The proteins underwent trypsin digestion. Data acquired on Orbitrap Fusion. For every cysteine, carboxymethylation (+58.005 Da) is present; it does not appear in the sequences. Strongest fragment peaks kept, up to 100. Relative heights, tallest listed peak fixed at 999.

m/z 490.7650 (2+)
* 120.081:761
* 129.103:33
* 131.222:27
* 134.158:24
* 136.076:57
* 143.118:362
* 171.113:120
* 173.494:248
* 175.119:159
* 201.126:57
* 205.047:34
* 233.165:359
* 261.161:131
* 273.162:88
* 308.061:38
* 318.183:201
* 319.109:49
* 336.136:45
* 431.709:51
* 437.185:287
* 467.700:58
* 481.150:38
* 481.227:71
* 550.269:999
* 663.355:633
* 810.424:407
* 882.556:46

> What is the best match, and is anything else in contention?
1) GLFILTCR (confidence 99%)

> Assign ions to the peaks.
[(175.119, "y(1)"), (336.136, "y(2)"), (437.185, "y(3)"), (550.269, "y(4)"), (663.355, "y(5)"), (810.424, "y(6)"), (171.113, "b(2)"), (318.183, "b(3)"), (319.109, "y(2)-NH3"), (143.118, "a(2)"), (233.165, "internal LF-CO"), (261.161, "internal LF"), (120.081, "imm(F)")]

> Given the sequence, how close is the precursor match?
The calculated m/z equals 490.7653; accordingly, the error equals -0.7 ppm.

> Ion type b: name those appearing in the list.
b2 and b3.